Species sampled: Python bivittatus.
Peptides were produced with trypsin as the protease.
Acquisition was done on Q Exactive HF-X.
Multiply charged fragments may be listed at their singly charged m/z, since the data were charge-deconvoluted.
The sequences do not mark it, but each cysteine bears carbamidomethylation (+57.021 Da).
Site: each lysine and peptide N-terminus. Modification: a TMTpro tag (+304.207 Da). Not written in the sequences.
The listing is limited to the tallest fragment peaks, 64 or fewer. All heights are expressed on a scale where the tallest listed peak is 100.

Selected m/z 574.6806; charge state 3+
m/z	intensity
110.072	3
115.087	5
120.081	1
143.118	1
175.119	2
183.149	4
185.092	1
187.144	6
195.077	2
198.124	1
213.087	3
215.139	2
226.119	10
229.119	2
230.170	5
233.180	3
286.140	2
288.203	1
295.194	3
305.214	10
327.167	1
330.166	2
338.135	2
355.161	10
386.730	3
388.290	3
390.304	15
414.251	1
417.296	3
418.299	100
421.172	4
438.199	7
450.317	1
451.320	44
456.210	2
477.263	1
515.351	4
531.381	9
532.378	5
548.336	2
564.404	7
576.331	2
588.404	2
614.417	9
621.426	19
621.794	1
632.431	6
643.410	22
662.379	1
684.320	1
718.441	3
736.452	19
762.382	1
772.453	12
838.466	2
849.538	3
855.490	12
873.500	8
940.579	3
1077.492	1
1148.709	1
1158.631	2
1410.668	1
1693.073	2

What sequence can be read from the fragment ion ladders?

Precursor m/z 574.6806, charge 3+, neutral mass 1721.020 Da.

The y series goes from the C-terminus, and its starting value is water plus a proton (19.018):
y1 451.320: +432.302 = K(+304.21)
y2 564.404: +113.084 = L/I
y3 621.426: +57.022 = G
y4 736.452: +115.026 = D
y5 849.538: +113.086 = L/I
Last y ion to whole peptide (MH+): 872.49 = an unread stretch

The b series goes from the N-terminus, and its starting value is a proton (1.007):
b1 418.299: +417.292 = L/I with the terminal +304.21
b2 515.351: +97.052 = P
b3 643.410: +128.059 = Q
b4 772.453: +129.043 = E
b5 873.500: +101.047 = T
b 1158.631: +285.131 = a gap that fits E + R, or V + W (order open)
Subtract the last b ion from the whole peptide (MH+, less water): 545.39 = a gap that fits K(+304.21) + L/I (order open)

With a calculated mass of 1721.022 Da, IPQETLDGLK is the matched peptide. Note that the steps do not separate L from I.

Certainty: almost certain, 99%
Peak assignments:
- b1, 418.299
- y1, 451.320
- b3, 643.410
- y4, 736.452
- y3, 621.426
- a1, 390.304
- b5-H2O, 855.490
- b4, 772.453
- PQ internal, 226.119
- cleaved tag, 305.214
- PQE internal, 355.161
- b5, 873.500
- y2, 564.404
- TL-CO internal, 187.144
- b2, 515.351
- y5, 849.538
- y4-H2O, 718.441
- TL internal, 215.139
- LD internal, 229.119
- LDG internal, 286.140
- PQET internal, 456.210
- b8, 1158.631
- TLD internal, 330.166
- PQETLD internal, 684.320
- PQ-CO internal, 198.124